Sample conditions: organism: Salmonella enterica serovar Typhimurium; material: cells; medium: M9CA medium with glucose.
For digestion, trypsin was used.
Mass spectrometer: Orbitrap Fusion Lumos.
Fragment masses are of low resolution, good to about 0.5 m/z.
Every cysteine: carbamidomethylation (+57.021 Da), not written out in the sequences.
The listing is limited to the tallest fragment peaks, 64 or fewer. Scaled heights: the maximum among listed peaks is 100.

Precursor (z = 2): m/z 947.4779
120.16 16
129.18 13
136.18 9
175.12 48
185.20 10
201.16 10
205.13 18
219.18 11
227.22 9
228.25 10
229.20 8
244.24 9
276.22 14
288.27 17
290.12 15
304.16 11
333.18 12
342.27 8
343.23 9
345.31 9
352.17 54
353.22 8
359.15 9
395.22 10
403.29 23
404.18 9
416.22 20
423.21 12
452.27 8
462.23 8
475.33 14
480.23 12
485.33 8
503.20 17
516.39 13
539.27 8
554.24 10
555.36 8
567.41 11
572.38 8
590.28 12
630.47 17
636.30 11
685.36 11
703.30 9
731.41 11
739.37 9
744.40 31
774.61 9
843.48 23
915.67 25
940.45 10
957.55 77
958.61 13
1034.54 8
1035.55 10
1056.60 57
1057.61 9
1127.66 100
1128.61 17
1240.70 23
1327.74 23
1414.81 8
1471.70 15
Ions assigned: 175.12 y1; 205.13 b2; 290.12 y2; 352.17 b3; 353.22 b3 M+1; 395.22 a4; 403.29 y3; 423.21 b4; 452.27 a5; 462.23 b5-H2O; 480.23 b5; 516.39 y4; 539.27 a6; 630.47 y5; 636.30 b7-H2O; 739.37 a8; 744.40 y6; 843.48 y7; 940.45 y8-NH3; 957.55 y8; 958.61 y8 M+1; 1034.54 b11-NH3; 1056.60 y9; 1057.61 y9 M+1; 1127.66 y10; 1128.61 y10 M+1; 1240.70 y11; 1327.74 y12; 1414.81 y13; 1471.70 y14
Interpretation: FGM[Oxidation]AGSSIAVNVNNLLDR 0.99
Formula: C80H132N24O27S
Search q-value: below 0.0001
Observed mass: 1892.941 Da